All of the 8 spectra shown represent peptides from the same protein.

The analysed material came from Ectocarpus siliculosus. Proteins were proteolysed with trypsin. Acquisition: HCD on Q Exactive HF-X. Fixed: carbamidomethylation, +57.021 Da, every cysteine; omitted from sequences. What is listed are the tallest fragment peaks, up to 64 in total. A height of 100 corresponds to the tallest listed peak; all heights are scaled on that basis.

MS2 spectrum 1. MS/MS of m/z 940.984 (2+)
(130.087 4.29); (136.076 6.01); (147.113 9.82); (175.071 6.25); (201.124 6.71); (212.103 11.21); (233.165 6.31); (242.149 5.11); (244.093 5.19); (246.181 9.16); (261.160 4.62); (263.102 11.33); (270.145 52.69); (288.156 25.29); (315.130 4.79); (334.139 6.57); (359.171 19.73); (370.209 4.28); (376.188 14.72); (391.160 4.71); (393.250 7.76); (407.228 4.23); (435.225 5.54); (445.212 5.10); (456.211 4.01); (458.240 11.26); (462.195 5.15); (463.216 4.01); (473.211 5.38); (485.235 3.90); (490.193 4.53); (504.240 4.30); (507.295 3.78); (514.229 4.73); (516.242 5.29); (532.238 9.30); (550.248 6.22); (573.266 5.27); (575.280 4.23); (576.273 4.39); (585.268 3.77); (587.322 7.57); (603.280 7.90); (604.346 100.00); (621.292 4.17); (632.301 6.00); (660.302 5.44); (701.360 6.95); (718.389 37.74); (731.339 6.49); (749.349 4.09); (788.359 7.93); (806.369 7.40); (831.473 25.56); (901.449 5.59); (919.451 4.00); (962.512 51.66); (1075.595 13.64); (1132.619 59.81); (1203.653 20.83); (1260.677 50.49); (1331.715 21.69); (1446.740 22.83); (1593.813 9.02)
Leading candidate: SSIFDAGAGIMLNPNFVK - very strong, 99%
Fragment assignments:
147.113	y1
246.181	y2
393.250	y3
507.295	y4
604.346	y5
718.389	y6
831.473	y7
962.512	y8
1075.595	y9
1132.619	y10
1203.653	y11
1260.677	y12
1331.715	y13
1446.740	y14
1593.813	y15
175.071	b2
288.156	b3
435.225	b4
550.248	b5
621.292	b6
749.349	b8
806.369	b9
919.451	b10
130.087	y1-NH3
587.322	y5-NH3
701.360	y6-NH3
270.145	b3-H2O
532.238	b5-H2O
603.280	b6-H2O
660.302	b7-H2O
731.339	b8-H2O
788.359	b9-H2O
901.449	b10-H2O
407.228	a4
201.124	int SI
212.103	int NP
233.165	int IF-CO
242.149	int AGI
244.093	int DAG
261.160	int IF
263.102	int FD
315.130	int DAGA
334.139	int FDA
359.171	int PNF
376.188	int IFD
391.160	int FDAG
458.240	int PNFV
463.216	int SIFD
473.211	int NPNF

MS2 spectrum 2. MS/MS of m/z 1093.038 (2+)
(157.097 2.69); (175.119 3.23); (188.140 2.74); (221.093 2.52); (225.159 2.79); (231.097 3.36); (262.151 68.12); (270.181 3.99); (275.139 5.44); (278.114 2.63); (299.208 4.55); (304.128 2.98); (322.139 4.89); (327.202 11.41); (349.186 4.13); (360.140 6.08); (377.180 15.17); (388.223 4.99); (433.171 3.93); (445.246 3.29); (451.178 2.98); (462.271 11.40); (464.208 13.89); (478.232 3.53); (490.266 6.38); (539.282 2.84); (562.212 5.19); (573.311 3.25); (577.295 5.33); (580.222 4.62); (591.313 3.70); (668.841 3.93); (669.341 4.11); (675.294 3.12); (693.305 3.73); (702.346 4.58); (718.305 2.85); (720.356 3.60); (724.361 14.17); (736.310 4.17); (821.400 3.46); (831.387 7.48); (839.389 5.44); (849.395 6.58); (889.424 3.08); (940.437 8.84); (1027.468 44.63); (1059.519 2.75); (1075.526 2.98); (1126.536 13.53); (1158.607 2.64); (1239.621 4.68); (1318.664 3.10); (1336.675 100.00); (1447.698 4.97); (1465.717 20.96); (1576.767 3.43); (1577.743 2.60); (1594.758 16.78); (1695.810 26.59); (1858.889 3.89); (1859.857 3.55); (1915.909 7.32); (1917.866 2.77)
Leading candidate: GVIGYTEEPLVSTDFISDSR - very strong, 99%
Fragment assignments:
175.119	y1
262.151	y2
377.180	y3
464.208	y4
577.295	y5
724.361	y6
839.389	y7
940.437	y8
1027.468	y9
1126.536	y10
1239.621	y11
1336.675	y12
668.841	y12 2+
1465.717	y13
1594.758	y14
1695.810	y15
157.097	b2
270.181	b3
327.202	b4
490.266	b5
591.313	b6
720.356	b7
849.395	b8
1158.607	b11
1318.664	y12-H2O
1447.698	y13-H2O
1577.743	y14-NH3
702.346	b7-H2O
831.387	b8-H2O
299.208	a4
462.271	a5
821.400	a8
221.093	int GY
231.097	int TE
304.128	int GYT-H2O
322.139	int GYT
360.140	int TEE
669.341	y12 2+ iso1

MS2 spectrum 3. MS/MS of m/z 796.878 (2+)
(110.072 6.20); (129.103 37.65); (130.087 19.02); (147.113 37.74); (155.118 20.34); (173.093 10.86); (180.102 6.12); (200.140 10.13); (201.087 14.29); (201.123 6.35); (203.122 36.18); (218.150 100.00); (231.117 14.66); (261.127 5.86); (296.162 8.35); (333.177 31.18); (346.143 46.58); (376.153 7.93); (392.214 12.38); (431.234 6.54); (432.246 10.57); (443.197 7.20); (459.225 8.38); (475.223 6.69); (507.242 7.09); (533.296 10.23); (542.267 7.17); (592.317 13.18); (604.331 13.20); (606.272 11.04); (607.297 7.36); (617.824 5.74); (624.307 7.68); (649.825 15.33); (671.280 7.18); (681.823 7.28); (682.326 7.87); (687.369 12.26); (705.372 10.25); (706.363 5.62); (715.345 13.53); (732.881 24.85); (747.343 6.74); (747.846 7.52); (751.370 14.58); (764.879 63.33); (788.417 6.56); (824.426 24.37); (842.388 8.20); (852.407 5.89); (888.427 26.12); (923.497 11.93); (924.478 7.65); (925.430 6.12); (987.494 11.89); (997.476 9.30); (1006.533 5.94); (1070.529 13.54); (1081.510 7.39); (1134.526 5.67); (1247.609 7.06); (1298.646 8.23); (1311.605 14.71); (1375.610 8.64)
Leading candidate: VMDLM(ox)VHM(ox)ATVDAK - very strong, 99%
Fragment assignments:
147.113	y1
218.150	y2
333.177	y3
432.246	y4
533.296	y5
604.331	y6
751.370	y7
888.427	y8
987.494	y9
1134.526	y10
1247.609	y11
624.307	y11 2+
681.823	y12 2+
747.343	y13 2+
231.117	b2
346.143	b3
459.225	b4
842.388	b7
1375.610	b12
129.103	y1-H2O
130.087	y1-NH3
200.140	y2-H2O
201.123	y2-NH3
687.369	y7-CH4SO
824.426	y8-CH4SO
923.497	y9-CH4SO
1070.529	y10-CH4SO
1298.646	y12-CH4SO
649.825	y12-CH4SO 2+
715.345	y13-CH4SO 2+
542.267	b5-CH4SO
925.430	b8-CH4SO
1311.605	b12-CH4SO
203.122	a2
431.234	a4
764.879	parent-CH4SO 2+
173.093	int AT
261.127	int LM(ox)
376.153	int DLM(ox)
475.223	int DLM(ox)V
110.072	imm H
682.326	y12 2+ iso1
747.846	y13 2+ iso1

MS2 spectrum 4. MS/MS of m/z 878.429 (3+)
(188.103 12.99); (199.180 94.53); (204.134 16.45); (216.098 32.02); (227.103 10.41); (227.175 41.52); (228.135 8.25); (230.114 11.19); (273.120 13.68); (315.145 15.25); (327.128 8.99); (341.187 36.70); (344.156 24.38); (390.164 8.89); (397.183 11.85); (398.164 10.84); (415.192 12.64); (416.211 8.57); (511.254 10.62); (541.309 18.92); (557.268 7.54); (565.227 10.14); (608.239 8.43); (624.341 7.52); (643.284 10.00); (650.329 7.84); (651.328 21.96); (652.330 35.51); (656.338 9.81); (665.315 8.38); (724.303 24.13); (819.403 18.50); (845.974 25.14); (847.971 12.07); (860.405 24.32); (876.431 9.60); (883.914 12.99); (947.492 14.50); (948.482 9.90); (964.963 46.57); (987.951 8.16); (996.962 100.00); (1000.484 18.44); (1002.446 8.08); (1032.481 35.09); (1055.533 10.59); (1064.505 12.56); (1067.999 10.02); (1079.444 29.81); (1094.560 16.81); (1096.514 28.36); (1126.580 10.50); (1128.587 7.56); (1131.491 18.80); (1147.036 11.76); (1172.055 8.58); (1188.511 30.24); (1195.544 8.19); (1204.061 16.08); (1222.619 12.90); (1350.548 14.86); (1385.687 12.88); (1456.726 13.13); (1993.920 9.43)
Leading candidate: LINTGAAPEYM(ox)AYQFKYDTVHGK - very strong, 99%
Fragment assignments:
204.134	y2
341.187	y3
541.309	y5
656.338	y6
819.403	y7
947.492	y8
1094.560	y9
1222.619	y10
1385.687	y11
1456.726	y12
883.914	y14 2+
996.962	y16 2+
1032.481	y17 2+
1067.999	y18 2+
1096.514	y19 2+
1204.061	y21 2+
227.175	b2
1147.036	b20 2+
964.963	y16-CH4SO 2+
987.951	y16-H2O 2+
1000.484	y17-CH4SO 2+
1064.505	y19-CH4SO 2+
1172.055	y21-CH4SO 2+
1195.544	y21-NH3 2+
624.341	b7-NH3
199.180	a2
188.103	int NT-CO
216.098	int NT
227.103	int PE
228.135	int IN
230.114	int TGA
273.120	int NTG
344.156	int NTGA
390.164	int PEY
608.239	int PEYM(ox)A

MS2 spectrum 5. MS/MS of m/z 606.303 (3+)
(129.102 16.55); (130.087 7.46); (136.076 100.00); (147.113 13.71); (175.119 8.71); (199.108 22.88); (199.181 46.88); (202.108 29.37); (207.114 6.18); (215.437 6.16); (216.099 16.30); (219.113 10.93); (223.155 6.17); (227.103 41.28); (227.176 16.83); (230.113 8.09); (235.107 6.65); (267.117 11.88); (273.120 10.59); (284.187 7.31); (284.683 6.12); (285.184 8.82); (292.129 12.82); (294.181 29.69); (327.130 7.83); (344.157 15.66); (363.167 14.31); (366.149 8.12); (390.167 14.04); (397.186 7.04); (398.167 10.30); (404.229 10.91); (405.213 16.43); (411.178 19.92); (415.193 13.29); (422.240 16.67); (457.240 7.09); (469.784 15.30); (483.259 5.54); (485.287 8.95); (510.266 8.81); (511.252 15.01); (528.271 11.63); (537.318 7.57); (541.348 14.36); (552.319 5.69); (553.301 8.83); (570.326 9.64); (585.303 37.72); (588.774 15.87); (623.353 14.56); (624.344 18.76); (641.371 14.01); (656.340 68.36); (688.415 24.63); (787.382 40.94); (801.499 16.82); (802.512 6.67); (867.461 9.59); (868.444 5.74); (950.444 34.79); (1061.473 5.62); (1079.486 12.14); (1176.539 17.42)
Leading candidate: LINTGAAPEYMAYQFK - very strong, 99%
Fragment assignments:
147.113	y1
294.181	y2
422.240	y3
585.303	y4
656.340	y5
787.382	y6
950.444	y7
1079.486	y8
1176.539	y9
588.774	y9 2+
227.176	b2
570.326	b6
867.461	b9
129.102	y1-H2O
130.087	y1-NH3
404.229	y3-H2O
405.213	y3-NH3
1061.473	y8-H2O
552.319	b6-H2O
553.301	b6-NH3
623.353	b7-H2O
199.181	a2
199.108	int PE-CO
207.114	int AY-CO
216.099	int NT
227.103	int PE
230.113	int TGA
235.107	int AY
273.120	int NTG
292.129	int YQ
344.157	int NTGA
363.167	int AYQ
366.149	int YMA
390.167	int PEY
136.076	imm Y

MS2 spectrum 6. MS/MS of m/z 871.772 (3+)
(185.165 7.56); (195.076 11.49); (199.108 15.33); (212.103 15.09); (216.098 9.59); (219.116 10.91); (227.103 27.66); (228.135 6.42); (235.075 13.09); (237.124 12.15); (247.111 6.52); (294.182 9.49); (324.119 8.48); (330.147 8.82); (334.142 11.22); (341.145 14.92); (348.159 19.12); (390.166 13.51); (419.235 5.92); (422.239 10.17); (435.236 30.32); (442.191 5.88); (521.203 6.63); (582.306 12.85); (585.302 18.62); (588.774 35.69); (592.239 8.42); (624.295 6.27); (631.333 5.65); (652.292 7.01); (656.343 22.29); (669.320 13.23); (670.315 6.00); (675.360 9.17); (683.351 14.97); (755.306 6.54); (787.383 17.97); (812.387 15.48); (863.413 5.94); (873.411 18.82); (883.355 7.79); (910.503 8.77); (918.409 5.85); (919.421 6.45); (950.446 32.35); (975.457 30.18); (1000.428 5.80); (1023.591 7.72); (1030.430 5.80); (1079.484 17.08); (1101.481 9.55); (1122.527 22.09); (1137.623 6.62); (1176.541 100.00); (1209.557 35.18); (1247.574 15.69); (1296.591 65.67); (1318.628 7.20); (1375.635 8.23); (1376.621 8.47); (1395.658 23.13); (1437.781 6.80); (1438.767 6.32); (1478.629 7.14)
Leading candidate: NPETNLKLINTGAAPEYMAYQFK - very strong, 99%
Fragment assignments:
294.182	y2
422.239	y3
585.302	y4
656.343	y5
787.383	y6
950.446	y7
1079.484	y8
1176.541	y9
588.774	y9 2+
1247.574	y10
624.295	y10 2+
1318.628	y11
1375.635	y12
212.103	b2
341.145	b3
442.191	b4
669.320	b6
910.503	b8
1023.591	b9
1137.623	b10
1437.781	b14
195.076	b2-NH3
324.119	b3-NH3
652.292	b6-NH3
675.360	b13-NH3 2+
199.108	int PE-CO
216.098	int TN
227.103	int PE
228.135	int NL
390.166	int PEY
521.203	int PEYM
755.306	int PEYMAY
Probably mixed in: ISM(ox)VSSFYETFPYR, charge 2, m/z 871.91; its peaks: b3 348.159, y3 435.236, y4 582.306, y5 683.351, y7 975.457, y8 1122.527, y9 1209.557, y10 1296.591, y11 1395.658

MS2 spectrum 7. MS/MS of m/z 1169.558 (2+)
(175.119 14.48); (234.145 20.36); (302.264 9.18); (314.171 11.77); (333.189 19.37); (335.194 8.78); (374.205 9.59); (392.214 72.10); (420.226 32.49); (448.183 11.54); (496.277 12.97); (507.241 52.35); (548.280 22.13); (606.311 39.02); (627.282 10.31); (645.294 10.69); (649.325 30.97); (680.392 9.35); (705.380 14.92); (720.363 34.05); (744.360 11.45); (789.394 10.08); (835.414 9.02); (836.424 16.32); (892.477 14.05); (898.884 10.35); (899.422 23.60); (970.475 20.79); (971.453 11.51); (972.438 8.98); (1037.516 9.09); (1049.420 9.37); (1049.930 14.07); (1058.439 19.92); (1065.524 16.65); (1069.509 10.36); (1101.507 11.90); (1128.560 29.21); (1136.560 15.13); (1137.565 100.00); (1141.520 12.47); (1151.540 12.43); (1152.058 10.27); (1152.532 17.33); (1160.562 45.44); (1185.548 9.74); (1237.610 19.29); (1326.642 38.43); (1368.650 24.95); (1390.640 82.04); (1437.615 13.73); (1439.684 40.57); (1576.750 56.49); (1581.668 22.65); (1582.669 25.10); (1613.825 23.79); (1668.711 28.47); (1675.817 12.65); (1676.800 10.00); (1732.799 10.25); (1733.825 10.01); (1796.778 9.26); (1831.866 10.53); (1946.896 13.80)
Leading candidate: EALM(ox)TTVHAMTATQMVVDGTSK - very strong, 99%
Fragment assignments:
234.145	y2
335.194	y3
392.214	y4
507.241	y5
606.311	y6
705.380	y7
836.424	y8
1065.524	y10
1136.560	y11
1237.610	y12
1368.650	y13
1439.684	y14
1576.750	y15
1675.817	y16
1069.509	y20 2+
314.171	b3
899.422	b8
970.475	b9
1101.507	b10
1732.799	b16
1831.866	b17
1946.896	b18
374.205	y4-H2O
1037.516	y20-CH4SO 2+
645.294	b6-H2O
744.360	b7-H2O
1137.565	parent-CH4SO 2+
1160.562	parent-H2O 2+

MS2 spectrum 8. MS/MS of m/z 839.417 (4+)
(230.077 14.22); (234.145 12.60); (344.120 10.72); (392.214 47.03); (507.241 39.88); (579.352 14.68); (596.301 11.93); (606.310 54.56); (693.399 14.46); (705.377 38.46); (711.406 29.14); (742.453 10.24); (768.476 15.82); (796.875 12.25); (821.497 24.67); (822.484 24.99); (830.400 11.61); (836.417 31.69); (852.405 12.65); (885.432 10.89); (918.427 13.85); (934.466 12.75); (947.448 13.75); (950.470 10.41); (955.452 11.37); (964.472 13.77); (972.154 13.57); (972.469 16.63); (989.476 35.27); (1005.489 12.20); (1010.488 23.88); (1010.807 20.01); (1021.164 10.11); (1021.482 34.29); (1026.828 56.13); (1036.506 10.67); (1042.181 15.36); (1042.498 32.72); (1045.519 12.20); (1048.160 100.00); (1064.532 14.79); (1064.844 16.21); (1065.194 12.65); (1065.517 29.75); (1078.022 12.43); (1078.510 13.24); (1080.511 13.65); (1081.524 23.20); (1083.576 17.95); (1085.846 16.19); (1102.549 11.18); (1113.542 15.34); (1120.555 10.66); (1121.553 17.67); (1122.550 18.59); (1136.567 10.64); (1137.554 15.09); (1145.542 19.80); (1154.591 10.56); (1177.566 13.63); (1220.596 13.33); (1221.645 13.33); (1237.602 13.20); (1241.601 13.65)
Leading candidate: VINDNFGIKEALM(ox)TTVHAM(ox)TATQMVVDGTSK - very strong, 99%
Fragment assignments:
234.145	y2
392.214	y4
507.241	y5
606.310	y6
705.377	y7
836.417	y8
964.472	y9
1065.517	y10
1136.567	y11
1237.602	y12
796.875	y15 2+
947.448	y18 2+
1177.566	y22 2+
1241.601	y23 2+
1048.160	y29 3+
1085.846	y30 3+
950.470	b17 2+
1145.542	b21 2+
1220.596	y12-NH3
1113.542	b10-NH3
230.077	int ND
344.120	int NDN

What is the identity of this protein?
Glyceraldehyde-3-phosphate dehydrogenase (GAP, D7FSU9).

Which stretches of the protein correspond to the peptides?
NPETNLKLINTGAAPEYMAYQFK (67-89), LINTGAAPEYMAYQFK (74-89), LINTGAAPEYMAYQFKYDTVHGK (74-96), VINDNFGIKEALMTTVHAMTATQMVVDGTSK (205-235), EALMTTVHAMTATQMVVDGTSK (214-235), GVIGYTEEPLVSTDFISDSR (315-334), SSIFDAGAGIMLNPNFVK (335-352), VMDLMVHMATVDAK (367-380).

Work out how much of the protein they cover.
The sequence coverage is 113 of 385 residues, equal to 29%.